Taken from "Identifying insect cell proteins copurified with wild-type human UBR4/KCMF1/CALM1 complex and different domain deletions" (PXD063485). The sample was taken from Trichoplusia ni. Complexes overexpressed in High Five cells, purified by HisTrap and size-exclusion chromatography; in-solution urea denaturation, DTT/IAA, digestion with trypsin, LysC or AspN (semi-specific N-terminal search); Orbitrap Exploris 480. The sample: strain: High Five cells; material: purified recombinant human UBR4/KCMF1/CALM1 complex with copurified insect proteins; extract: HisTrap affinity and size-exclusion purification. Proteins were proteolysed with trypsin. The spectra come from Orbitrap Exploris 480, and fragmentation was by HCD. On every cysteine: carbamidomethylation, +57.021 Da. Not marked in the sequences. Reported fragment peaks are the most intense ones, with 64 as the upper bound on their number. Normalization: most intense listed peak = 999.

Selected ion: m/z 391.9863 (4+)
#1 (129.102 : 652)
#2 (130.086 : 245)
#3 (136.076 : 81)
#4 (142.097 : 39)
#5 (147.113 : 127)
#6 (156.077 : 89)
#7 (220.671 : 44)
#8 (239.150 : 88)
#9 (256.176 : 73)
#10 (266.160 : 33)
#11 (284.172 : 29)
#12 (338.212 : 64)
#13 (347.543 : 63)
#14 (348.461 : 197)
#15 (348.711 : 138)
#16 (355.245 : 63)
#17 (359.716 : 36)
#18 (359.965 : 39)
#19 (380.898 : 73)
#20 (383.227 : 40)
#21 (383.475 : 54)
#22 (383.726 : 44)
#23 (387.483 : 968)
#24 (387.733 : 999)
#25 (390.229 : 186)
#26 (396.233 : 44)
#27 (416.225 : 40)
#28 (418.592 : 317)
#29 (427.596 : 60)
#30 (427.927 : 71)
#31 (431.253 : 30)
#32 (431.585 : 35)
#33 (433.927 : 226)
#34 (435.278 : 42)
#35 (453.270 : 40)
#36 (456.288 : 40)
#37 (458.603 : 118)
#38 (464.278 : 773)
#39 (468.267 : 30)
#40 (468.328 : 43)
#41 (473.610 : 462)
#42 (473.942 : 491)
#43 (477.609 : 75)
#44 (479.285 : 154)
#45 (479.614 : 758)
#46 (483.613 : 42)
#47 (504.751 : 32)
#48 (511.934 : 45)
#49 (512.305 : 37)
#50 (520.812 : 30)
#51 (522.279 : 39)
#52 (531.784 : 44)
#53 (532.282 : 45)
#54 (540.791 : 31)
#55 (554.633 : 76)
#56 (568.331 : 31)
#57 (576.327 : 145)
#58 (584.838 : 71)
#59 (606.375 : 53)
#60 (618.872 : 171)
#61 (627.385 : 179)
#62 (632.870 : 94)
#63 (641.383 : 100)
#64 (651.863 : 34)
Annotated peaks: y1-H2O = 129.102, y1-NH3 = 130.086, y1 = 147.113, b2-NH3 = 239.150, b2 = 256.176, y2-H2O = 266.160, y2 = 284.172, b8+++ = 347.543, b3 = 355.245, precursor-H2O++++ = 387.483, precursor-NH3++++ = 387.733, b9+++ = 390.229, b10+++ = 427.927, b7++ = 456.288, b4 = 468.328, b11+++ = 473.610, b11+++ isotope = 473.942, b8++ = 520.812, y8-NH3++ = 540.791, b9-NH3++ = 576.327, b9++ = 584.838, b10-NH3++ = 632.870, b10++ = 641.383
Candidate: VRVLMRREQIHK
Est. probability: 99%
Mods: none | Elemental formula: C67H121N25O16S | Intensity explained: 53% | Backbone bonds with an ion: 8 of 11 | Order not fixed by the main ion series: V1-R2, M5-R7